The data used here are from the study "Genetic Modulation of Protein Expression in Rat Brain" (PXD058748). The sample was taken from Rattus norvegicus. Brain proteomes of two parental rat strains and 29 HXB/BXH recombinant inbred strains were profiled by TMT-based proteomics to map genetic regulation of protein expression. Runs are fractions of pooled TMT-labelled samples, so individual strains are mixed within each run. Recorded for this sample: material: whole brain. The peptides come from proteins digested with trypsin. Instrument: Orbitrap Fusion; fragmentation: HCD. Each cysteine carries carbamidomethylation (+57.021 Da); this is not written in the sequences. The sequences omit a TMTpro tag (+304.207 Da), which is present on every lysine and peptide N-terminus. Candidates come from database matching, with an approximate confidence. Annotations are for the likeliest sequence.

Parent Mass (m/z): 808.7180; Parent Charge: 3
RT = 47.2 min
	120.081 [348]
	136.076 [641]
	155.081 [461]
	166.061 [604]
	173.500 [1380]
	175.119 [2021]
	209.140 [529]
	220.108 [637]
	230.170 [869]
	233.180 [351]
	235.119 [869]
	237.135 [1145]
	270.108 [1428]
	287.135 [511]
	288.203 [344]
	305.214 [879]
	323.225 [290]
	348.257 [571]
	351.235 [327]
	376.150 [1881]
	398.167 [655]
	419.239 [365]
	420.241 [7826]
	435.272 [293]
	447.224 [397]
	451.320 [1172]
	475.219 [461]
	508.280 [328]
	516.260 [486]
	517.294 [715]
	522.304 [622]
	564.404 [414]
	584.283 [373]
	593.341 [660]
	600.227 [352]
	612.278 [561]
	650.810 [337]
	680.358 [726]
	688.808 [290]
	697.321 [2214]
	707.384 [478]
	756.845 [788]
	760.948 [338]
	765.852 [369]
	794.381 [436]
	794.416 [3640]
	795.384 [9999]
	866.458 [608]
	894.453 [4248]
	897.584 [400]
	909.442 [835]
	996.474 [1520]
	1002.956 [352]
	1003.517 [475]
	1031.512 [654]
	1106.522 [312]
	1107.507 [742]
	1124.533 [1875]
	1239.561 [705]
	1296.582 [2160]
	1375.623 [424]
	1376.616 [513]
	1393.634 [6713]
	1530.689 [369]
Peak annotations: 120.081 (imm F) | 136.076 (imm Y) | 155.081 (internal PG) | 175.119 (y1) | 209.140 (internal VH-CO) | 235.119 (internal HP) | 237.135 (internal VH) | 270.108 (internal PGD) | 288.203 (y2) | 305.214 (intact tag) | 376.150 (internal PYD) | 398.167 (internal PGDQ) | 420.241 (b1) | 435.272 (y3) | 475.219 (internal PYDV) | 516.260 (b6++) | 517.294 (b2) | 522.304 (y4) | 593.341 (y5) | 600.227 (internal PGDQSD) | 612.278 (internal PYDVH) | 650.810 (b9++) | 680.358 (b3) | 688.808 (y13-NH3++) | 697.321 (y13++) | 707.384 (y6) | 756.845 (y14-H2O++) | 765.852 (y14++) | 794.416 (y7) | 795.384 (b4) | 866.458 (a5) | 894.453 (b5) | 909.442 (y8) | 996.474 (y9) | 1002.956 (y18++) | 1003.517 (a6) | 1031.512 (b6) | 1106.522 (y10-H2O) | 1107.507 (y10-NH3) | 1124.533 (y10) | 1239.561 (y11) | 1296.582 (y12) | 1375.623 (y13-H2O) | 1376.616 (y13-NH3) | 1393.634 (y13) | 1530.689 (y14)
Suggested sequence: DPYDVHPGDQSDSNASFLR
Posterior probability: 99%
Modifications: only the fixed ones | Chemical formula: C98[13C]7H155N27[15N]2O37 | Mass error: +0.3 ppm | Intensity explained: 87% | Cleavages seen: 18 of 18 | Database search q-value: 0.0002 | Precursor neutral mass: 2423.132 Da